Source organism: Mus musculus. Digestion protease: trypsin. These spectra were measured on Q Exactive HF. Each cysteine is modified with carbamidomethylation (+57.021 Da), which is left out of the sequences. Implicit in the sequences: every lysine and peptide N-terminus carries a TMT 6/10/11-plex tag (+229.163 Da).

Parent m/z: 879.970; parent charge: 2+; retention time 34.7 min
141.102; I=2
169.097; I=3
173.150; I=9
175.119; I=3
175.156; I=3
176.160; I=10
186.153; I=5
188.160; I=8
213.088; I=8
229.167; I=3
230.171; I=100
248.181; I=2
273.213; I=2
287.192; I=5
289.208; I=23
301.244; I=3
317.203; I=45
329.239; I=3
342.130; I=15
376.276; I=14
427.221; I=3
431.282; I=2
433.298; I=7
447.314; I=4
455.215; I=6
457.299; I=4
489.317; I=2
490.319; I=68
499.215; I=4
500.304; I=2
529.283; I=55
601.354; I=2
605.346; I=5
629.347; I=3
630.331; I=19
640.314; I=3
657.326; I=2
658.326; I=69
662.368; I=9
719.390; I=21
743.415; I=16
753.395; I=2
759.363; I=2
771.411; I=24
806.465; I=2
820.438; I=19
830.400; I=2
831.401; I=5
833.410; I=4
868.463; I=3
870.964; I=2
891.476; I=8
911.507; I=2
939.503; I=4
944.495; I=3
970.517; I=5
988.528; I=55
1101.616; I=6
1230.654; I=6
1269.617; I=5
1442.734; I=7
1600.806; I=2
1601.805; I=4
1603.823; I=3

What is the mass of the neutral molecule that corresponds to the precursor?
The calculation (m/z − 1.00728) × 2 returns 1757.925 Da.

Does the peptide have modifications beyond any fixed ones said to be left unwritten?
No, nothing to report.

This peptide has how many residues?
It has 14 residues.

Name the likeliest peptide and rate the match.
SPDELPATGGDGGK (confidence 99%)

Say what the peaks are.
141.102 = int. PA-CO; 169.097 = int. PA; 213.088 = int. PD; 230.171 = whole tag; 289.208 = a1; 317.203 = b1; 342.130 = int. PDE; 376.276 = y1; 433.298 = y2; 455.215 = int. PDEL; 490.319 = y3; 499.215 = int. PATGGD; 529.283 = b3; 605.346 = y4; 630.331 = a4; 640.314 = b4-H2O; 658.326 = b4; 662.368 = y5; 719.390 = y6; 743.415 = a5; 753.395 = b5-H2O; 771.411 = b5; 820.438 = y7; 868.463 = b6; 870.964 = p-H2O 2+; 891.476 = y8; 911.507 = a7; 939.503 = b7; 970.517 = y9-H2O; 988.528 = y9; 1101.616 = y10; 1230.654 = y11; 1269.617 = b11; 1442.734 = y13